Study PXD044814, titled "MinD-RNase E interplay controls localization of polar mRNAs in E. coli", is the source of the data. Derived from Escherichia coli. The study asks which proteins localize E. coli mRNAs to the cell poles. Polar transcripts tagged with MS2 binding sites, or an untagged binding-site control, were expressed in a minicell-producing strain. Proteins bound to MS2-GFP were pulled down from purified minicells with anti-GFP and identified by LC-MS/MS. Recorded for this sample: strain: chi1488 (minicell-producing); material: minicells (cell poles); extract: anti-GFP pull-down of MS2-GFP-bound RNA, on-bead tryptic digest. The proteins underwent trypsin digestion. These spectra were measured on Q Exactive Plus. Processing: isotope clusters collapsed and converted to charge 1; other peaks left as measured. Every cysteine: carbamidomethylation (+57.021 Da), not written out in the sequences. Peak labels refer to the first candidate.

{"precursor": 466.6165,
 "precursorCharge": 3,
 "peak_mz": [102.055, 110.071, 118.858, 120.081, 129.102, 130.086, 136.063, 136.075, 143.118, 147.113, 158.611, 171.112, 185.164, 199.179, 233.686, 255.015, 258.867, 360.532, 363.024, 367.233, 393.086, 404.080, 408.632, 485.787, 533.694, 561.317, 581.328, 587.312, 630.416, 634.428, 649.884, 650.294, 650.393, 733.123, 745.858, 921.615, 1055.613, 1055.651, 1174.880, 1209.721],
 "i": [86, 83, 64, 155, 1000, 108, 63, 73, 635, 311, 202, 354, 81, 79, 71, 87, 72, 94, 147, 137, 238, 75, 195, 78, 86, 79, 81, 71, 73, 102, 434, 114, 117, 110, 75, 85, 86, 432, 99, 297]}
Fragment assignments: y1-H2O 129.102; a2 143.118; y12++ 649.884; y9 1055.651; b2 171.112; y1 147.113; y11-H2O 1209.721; y1-NH3 130.086; immonium E 102.055; b11-NH3++ 561.317
Interpretation: VAATPKTVEQLLK
How sure: 0.90
Could also be: none close
Modifications: none
Elemental formula: C63H112N16O19
Theoretical neutral mass: 1396.8290 Da
Share of listed intensity explained: 55%
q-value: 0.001
Order not shown by the fragments: A3-T4, P5-L12